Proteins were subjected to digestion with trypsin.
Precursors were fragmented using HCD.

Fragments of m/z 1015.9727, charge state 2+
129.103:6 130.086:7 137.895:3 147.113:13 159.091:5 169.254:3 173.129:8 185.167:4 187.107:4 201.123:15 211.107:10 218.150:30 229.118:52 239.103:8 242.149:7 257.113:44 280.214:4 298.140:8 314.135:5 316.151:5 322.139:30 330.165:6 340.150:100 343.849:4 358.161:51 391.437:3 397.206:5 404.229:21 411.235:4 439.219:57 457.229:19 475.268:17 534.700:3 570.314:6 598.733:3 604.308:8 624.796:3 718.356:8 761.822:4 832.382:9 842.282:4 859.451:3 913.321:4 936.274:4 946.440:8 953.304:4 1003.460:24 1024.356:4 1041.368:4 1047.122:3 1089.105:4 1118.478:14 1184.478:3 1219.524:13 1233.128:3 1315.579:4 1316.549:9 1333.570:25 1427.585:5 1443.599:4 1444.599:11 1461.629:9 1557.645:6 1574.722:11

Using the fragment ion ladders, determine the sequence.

Precursor m/z 1015.9727 at 2+ works out to 2029.931 Da neutral mass.

y ions, from the C-terminus, starting at water plus a proton (19.018):
y1 147.113: +128.095 = K
y2 218.150: +71.037 = A
y3 404.229: +186.079 = W
y4 475.268: +71.039 = A
y5 604.308: +129.040 = E
y6 718.356: +114.048 = N
y7 832.382: +114.026 = N
y8 946.440: +114.058 = N
y9 1003.460: +57.020 = G
y10 1118.478: +115.018 = D
y11 1219.524: +101.046 = T
y12 1333.570: +114.046 = N
y13 1461.629: +128.059 = Q
y14 1574.722: +113.093 = L/I
Going from the last y ion to the whole peptide (MH+): 456.22 = residues not identified by this step

From a start of one proton (1.007), the b ions read from the N-terminal end:
b2 257.113: +256.106 = maybe Q + Q
b3 358.161: +101.048 = T
b4 457.229: +99.068 = V
b5 570.314: +113.085 = L/I

Reading, N- to C-terminus: (256.106 Da)TVLQNTDGNNNEAWAK (unresolved stretches are given as masses). L = Leu or Ile.

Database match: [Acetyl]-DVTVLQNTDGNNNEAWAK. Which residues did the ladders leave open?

The gap of 256.106 is [Acetyl]-DV, calculated 256.106.
Total: 2029.934 Da calculated, 2029.931 Da from the precursor.

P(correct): 99%
Assignments: 129.10 y1-H2O; 130.09 y1-NH3; 147.11 y1; 159.09 imm(W); 201.12 y2-NH3; 218.15 y2; 229.12 a2; 239.10 b2-H2O; 242.15 internal LQ; 257.11 b2; 330.17 a3; 340.15 b3-H2O; 358.16 b3; 404.23 y3; 439.22 b4-H2O; 457.23 b4; 475.27 y4; 570.31 b5; 604.31 y5; 718.36 y6; 832.38 y7; 946.44 y8; 1003.46 y9; 1118.48 y10; 1219.52 y11; 1315.58 y12-H2O; 1316.55 y12-NH3; 1333.57 y12; 1444.60 y13-NH3; 1461.63 y13; 1574.72 y14